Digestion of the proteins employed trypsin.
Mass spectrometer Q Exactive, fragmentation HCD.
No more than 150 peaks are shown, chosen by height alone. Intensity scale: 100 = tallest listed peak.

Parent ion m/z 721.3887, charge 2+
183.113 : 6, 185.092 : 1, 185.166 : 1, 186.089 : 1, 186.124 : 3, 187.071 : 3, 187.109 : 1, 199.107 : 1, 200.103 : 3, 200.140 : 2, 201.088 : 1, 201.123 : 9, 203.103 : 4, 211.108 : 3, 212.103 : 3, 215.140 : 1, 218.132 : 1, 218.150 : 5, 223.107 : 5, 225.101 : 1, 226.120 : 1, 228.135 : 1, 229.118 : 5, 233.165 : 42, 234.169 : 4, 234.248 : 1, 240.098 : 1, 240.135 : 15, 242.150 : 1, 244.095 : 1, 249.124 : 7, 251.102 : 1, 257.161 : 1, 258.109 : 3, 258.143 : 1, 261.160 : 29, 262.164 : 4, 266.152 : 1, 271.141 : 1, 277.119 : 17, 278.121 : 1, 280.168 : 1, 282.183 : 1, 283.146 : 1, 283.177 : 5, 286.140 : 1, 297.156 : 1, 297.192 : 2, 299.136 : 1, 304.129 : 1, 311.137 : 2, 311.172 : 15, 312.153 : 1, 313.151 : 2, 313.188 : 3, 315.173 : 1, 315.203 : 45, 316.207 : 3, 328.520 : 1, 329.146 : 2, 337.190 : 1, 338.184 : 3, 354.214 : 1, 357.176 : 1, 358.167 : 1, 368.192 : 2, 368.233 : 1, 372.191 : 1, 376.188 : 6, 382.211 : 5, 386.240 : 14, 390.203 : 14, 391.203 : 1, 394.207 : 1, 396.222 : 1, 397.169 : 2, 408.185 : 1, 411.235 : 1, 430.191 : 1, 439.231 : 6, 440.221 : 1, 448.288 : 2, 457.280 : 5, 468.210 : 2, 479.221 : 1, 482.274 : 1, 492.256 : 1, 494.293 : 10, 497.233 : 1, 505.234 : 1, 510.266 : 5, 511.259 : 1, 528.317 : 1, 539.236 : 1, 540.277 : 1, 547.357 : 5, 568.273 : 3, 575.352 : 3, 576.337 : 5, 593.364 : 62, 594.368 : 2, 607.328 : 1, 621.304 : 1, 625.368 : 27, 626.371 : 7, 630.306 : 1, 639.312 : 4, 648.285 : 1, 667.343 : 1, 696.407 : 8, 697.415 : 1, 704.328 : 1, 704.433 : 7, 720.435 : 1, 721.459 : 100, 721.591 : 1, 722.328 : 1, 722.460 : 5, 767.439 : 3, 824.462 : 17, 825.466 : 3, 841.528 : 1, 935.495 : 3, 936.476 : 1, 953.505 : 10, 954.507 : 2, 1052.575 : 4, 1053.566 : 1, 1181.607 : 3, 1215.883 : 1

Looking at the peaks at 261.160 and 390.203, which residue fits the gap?
Gap of 129.043 observed, consistent with residue mass 129.043 for glutamate (E).

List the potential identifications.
{"IFEVEGAAPAAAPAK": "99%"}

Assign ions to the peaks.
218.150 is y2 | 315.203 is y3 | 386.240 is y4 | 457.280 is y5 | 528.317 is y6 | 625.368 is y7 | 313.188 is y7²⁺ | 696.407 is y8 | 767.439 is y9 | 824.462 is y10 | 953.505 is y11 | 1052.575 is y12 | 1181.607 is y13 | 261.160 is b2 | 390.203 is b3 | 200.140 is y2-H2O | 201.123 is y2-NH3 | 297.192 is y3-H2O | 935.495 is y11-H2O | 936.476 is y11-NH3 | 372.191 is b3-H2O | 233.165 is a2 | 187.071 is int EG | 200.103 is int GAA | 211.108 is int EV-H2O | 229.118 is int EV | 240.098 is int EGA-H2O | 240.135 is int AAP | 249.124 is int FE-CO | 258.109 is int EGA | 277.119 is int FE | 286.140 is int VEG | 297.156 is int GAAP | 311.172 is int AAPA | 329.146 is int EGAA | 357.176 is int VEGA | 376.188 is int FEV | 234.169 is a2 isotope | 262.164 is b2 isotope | 278.121 is int FE isotope | 316.207 is y3 isotope | 391.203 is b3 isotope | 626.371 is y7 isotope | 697.415 is y8 isotope | 825.466 is y10 isotope | 954.507 is y11 isotope

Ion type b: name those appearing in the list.
b2 and b3.

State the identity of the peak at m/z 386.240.
Ion y4 is the peak at m/z 386.240: the last 4 residues (APAK), charge 1+.